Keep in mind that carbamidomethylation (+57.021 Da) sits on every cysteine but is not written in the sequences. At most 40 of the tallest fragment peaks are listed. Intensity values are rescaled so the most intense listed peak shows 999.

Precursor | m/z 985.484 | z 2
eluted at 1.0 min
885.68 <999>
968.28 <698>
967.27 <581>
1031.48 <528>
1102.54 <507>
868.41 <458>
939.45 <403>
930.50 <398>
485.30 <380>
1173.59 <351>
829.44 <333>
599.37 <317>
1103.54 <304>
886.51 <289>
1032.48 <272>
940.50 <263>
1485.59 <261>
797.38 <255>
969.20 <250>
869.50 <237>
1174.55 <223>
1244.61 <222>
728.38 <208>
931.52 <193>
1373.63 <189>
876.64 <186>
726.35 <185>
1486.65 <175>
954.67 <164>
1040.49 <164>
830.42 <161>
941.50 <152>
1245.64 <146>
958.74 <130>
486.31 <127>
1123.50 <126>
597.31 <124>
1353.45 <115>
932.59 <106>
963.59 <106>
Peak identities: 485.30 is y4, 599.37 is y5 +N, 728.38 is y6 +E, 829.44 is y7 +T, 930.50 is y8 +T, 1031.48 is y9 +T, 1102.54 is y10 +A, 1173.59 is y11 +A, 1244.61 is y12 +A, 1373.63 is y13 +E, 885.68 is y17 2+, 597.31 is b6, 726.35 is b7 +E, 797.38 is b8 +A, 868.41 is b9 +A, 939.45 is b10 +A, 1040.49 is b11 +T, 1485.59 is b15, 876.64 is y17-H2O 2+, 1123.50 is b12-H2O, 486.31 is y4 M+1, 830.42 is y7 M+1, 869.50 is b9 M+1, 931.52 is y8 M+1, 940.50 is b10 M+1, 1032.48 is y9 M+1, 1103.54 is y10 M+1, 1174.55 is y11 M+1, 1245.64 is y12 M+1, 1486.65 is b15 M+1
Sequence: AQ[Deamidated]PDLAEAAATTTENPLQK - fairly confident, 90%
PTMs: deamidation on Q2; Share of listed intensity explained: 77%; Bonds covered: 11 of 18; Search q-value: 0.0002; Neutral mass: 1968.953 Da

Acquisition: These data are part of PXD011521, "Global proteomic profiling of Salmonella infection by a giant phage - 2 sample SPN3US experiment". The digesting enzyme was trypsin. Recorded on LTQ Orbitrap Velos. Expect fragment mass errors of up to 0.5 m/z.